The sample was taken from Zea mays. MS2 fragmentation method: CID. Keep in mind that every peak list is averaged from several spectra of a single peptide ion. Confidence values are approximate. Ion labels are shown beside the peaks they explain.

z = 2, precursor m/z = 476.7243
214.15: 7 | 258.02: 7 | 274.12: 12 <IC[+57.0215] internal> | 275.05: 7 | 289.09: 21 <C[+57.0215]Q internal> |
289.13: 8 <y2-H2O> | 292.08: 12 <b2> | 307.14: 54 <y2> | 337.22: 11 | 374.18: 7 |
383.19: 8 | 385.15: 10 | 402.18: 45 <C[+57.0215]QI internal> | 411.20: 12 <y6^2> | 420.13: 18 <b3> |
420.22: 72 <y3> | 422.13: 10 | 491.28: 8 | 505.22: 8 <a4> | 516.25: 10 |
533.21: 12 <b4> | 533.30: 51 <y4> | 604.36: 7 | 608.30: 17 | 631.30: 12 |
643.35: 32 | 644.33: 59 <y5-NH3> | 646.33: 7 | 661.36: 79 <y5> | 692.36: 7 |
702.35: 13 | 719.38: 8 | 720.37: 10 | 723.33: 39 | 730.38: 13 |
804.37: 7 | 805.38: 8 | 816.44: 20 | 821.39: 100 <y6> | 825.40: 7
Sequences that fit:
  MC[+57.0215]QIIC[+57.0215]K | 99%
Chemical formula: C38H69N11O11S3 | Monoisotopic mass: 951.4340 Da